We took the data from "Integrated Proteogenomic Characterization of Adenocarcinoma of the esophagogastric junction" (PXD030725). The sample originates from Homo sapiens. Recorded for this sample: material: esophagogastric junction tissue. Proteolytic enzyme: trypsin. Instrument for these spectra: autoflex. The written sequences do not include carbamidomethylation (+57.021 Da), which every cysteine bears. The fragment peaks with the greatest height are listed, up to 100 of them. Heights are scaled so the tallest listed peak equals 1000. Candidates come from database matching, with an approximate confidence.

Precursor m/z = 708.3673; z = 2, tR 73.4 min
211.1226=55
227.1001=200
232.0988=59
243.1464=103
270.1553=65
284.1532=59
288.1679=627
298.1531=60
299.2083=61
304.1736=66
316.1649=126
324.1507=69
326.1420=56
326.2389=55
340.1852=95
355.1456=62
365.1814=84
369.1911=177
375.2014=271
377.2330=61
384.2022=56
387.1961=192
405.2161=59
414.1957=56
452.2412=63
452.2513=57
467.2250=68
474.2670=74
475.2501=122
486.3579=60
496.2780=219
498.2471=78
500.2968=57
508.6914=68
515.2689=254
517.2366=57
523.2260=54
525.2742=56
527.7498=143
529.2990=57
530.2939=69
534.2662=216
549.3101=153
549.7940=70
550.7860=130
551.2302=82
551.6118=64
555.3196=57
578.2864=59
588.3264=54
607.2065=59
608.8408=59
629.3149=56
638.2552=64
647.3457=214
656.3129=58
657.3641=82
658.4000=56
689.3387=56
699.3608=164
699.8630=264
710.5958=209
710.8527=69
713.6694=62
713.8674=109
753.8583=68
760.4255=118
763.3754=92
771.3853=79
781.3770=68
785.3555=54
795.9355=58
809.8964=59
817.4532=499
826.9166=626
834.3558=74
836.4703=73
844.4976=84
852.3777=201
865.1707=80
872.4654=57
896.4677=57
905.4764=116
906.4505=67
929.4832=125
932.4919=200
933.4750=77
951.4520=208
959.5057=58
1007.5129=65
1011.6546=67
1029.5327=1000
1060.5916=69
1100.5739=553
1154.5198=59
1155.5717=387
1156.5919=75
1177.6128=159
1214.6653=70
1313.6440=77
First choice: W[+15.9949]LAPDGLIFPDR
Assignment confidence: 75%
Identified fragments:
ion	m/z
y4	534.27
y5	647.35
y6	760.43
y7	817.45
y8	932.49
y9^2+	515.27
y10	1100.57
y10^2+	550.79
b2	316.16
b3	387.20
b6	656.31
b9	1029.53
y4-17	517.24
b2-18	298.15
b3-18	369.19
a2	288.17
precursor-18^2+	699.36
precursor-17^2+	699.86
int(PDGLI)	496.28